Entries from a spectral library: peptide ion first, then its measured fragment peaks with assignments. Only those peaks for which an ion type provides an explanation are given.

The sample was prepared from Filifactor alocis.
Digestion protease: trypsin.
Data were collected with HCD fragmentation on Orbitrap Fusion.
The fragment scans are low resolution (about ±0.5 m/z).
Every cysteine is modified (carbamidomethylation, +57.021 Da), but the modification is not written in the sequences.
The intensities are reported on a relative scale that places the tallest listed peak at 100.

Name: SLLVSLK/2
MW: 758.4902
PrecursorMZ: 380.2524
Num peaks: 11
147.00 14 y1
173.03 100 a2
201.16 15 b2
260.10 12 y2
347.18 27 y3
395.15 5 b4-H2O
396.11 1 b4-H2O isotope
446.26 16 y4
447.31 4 y4 isotope
559.34 30 y5
560.42 11 y5 isotope
Certainty: confident, 99%

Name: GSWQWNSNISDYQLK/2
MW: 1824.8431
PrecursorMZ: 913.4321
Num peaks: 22
159.03 93 immonium W
260.12 34 y2
313.03 37 b3-H2O
388.26 23 y3
441.21 27 b4-H2O
459.24 14 b4
551.28 51 y4
617.30 16 a5
645.18 22 b5
666.32 19 y5
739.28 15 y12-H2O++
753.31 80 y6
754.34 17 y6 isotope
866.33 29 y7
980.42 40 y8
1067.57 56 y9
1068.56 29 y9 isotope
1164.43 29 y10-NH3
1181.42 97 y10
1182.46 58 y10 isotope
1367.53 100 y11
1368.46 73 y11 isotope
Certainty: confident, 99%

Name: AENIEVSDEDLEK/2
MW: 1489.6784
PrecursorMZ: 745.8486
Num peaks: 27
173.04 13 a2
200.99 27 b2
258.08 5 y2-H2O
315.08 49 b3
389.18 5 y3
400.11 19 a4
411.13 5 b4-NH3
428.24 16 b4
504.19 5 y4
539.15 5 b5-H2O
540.09 6 b5-NH3
557.39 9 b5
615.30 5 y5-H2O
633.30 8 y5
748.37 9 y6
835.27 70 y7
836.31 19 y7 isotope
917.31 5 y8-NH3
934.34 54 y8
935.27 25 y8 isotope
1045.38 17 y9-H2O
1063.32 100 y9
1064.39 36 y9 isotope
1176.42 11 y10
1177.35 5 y10 isotope
1290.47 9 y11
1291.55 6 y11 isotope
Certainty: confident, 99%